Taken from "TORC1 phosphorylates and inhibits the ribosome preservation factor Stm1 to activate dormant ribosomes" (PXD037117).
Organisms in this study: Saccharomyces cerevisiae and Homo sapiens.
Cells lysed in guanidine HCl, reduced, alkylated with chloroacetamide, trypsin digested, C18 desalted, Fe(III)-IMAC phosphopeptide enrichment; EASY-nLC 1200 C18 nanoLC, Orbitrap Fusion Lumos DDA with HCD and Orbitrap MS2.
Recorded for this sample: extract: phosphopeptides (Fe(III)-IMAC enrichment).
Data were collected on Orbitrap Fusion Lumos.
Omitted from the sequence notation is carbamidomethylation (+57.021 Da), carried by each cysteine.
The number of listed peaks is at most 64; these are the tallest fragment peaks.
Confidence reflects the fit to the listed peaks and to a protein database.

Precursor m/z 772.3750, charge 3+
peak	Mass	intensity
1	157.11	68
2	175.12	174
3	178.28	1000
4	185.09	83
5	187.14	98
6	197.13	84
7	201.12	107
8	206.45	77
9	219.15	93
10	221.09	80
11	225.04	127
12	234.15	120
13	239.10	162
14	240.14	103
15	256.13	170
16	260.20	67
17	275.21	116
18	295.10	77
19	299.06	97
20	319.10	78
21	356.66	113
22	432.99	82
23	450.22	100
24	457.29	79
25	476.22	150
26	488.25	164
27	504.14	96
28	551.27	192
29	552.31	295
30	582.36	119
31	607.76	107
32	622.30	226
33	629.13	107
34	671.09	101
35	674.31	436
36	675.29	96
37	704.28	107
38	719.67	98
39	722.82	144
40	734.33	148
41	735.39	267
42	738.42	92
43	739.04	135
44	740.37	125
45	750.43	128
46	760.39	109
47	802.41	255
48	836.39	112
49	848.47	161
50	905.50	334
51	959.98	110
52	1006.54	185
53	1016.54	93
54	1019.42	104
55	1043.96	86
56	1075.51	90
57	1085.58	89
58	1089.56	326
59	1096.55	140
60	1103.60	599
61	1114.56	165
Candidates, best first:
- RKVT[Phospho]AEADSSSPTGILATSESK (confidence 65%)
- RKVTAEADSSS[Phospho]PTGILATSESK (confidence 15%)
- RKVTAEADS[Phospho]SSPTGILATSESK (confidence 10%)
- RKVTAEADSS[Phospho]SPTGILATSESK (confidence 5%)
The doubt is over which residue is modified.
Ion assignments, taking the likeliest candidate: y2 (234.15), y4 (450.22), y5 (551.27), y6 (622.30), y7 (735.39), y8 (848.47), y9 (905.50), y10 (1006.54), y11 (1103.60), y11^2+ (552.31), y15^2+ (740.37), b8^2+ (476.22), b14^2+ (734.33), y11-H2O (1085.58), b11-H3PO4 (1114.56), PTG internal (256.13)